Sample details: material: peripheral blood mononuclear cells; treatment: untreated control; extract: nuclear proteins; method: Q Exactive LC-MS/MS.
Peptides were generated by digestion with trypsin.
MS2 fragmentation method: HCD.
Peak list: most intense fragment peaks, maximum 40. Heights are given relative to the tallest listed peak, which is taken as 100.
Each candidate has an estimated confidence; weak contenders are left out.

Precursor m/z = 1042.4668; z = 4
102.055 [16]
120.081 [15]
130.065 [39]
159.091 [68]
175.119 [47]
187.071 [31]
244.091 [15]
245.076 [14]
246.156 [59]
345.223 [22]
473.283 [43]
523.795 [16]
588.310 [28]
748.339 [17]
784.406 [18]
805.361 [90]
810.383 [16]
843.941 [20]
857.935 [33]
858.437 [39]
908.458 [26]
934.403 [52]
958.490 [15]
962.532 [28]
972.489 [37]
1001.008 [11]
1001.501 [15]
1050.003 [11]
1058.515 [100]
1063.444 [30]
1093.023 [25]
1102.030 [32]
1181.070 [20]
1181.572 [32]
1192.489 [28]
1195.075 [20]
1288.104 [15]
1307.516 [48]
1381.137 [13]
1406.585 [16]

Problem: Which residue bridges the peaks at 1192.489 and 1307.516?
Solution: Here the gap is 115.027, a match for aspartate (D) with its residue mass of 115.027.

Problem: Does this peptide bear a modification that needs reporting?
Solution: Yes. Modification list: carbamidomethylation on C34.

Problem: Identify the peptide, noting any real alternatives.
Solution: RGPGTPGPVARPSYSSFTQGDSWGEGEVDEEEGC[Carbamidomethyl]DQVAR
P(correct): 99%

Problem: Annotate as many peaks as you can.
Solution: 175.119 (y1), 246.156 (y2), 345.223 (y3), 473.283 (y4), 588.310 (y5), 748.339 (y6), 805.361 (y7), 934.403 (y8), 1063.444 (y9), 1192.489 (y10), 1307.516 (y11), 1406.585 (y12), 523.795 (b11^2), 784.406 (b16^2), 857.935 (b17^2), 908.458 (b18^2), 972.489 (b19^2), 1001.008 (b20^2), 1058.515 (b21^2), 1102.030 (b22^2), 1195.075 (b23^2), 1288.104 (b25^2), 1381.137 (b27^2), 1050.003 (b21-17^2), 1093.023 (b22-18^2), 187.071 (internal GE), 244.091 (internal DQ), 245.076 (internal DE), 102.055 (imm E), 120.081 (imm F), 159.091 (imm W), 858.437 (b17^2 isotope), 1001.501 (b20^2 isotope)

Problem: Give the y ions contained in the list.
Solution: y1, y2, y3, y4, y5, y6, y7, y8, y9, y10, y11 and y12.

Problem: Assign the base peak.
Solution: Ion b21^2 is the peak at m/z 1058.515: the first 21 residues (RGPGTPGPVARPSYSSFTQGD), charge 2+.